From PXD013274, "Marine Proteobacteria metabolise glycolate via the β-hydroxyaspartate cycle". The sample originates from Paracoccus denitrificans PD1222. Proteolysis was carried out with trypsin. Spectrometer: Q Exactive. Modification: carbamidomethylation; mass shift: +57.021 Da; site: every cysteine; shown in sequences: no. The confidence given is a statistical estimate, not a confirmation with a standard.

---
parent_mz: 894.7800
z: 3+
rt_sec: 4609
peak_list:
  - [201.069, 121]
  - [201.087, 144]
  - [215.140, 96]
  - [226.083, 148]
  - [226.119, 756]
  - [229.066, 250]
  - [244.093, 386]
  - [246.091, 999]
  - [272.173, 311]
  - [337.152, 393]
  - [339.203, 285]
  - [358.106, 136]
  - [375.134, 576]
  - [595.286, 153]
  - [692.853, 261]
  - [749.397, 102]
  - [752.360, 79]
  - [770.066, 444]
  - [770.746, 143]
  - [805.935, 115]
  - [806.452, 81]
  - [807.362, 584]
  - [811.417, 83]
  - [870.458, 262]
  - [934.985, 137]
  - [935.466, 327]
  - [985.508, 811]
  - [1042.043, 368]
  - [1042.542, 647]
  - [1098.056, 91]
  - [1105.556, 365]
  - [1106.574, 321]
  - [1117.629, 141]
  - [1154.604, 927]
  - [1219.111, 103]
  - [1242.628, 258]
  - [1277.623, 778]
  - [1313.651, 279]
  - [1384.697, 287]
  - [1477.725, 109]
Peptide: MNEPQITEELIAAHGLKPDEYQR
How sure: confident, 99%
Calculated monoisotopic mass: 2681.3119 Da | Error: +2.3 ppm | Bonds covered: 15 of 22 | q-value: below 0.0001 | Source protein: Phosphoribosylformylglycinamidine synthase subunit PurL (purL, A1B943) | Organism: Paracoccus denitrificans | Observed mass: 2681.318 Da | Order not shown by the fragments: M1-N2, P4-Q5, G15-L16, P18-D19, E20-R23
Fragment matches:
int(IT)	215.140
int(NE-H2O)	226.083
int(PQ)	226.119
b2-NH3	229.066
int(NE)	244.093
b2	246.091
int(PQI)	339.203
b3-NH3	358.106
b3	375.134
y4	595.286
y12++	692.853
y13++	749.397
y20+++	770.066
y14++	805.935
y6	807.362
y15++	870.458
y16++	934.985
y7	935.466
y17++	985.508
y18++	1042.043
y18++ isotope	1042.542
y9	1105.556
y20++	1154.604
y21++	1219.111
y10	1242.628
y11	1313.651
y12	1384.697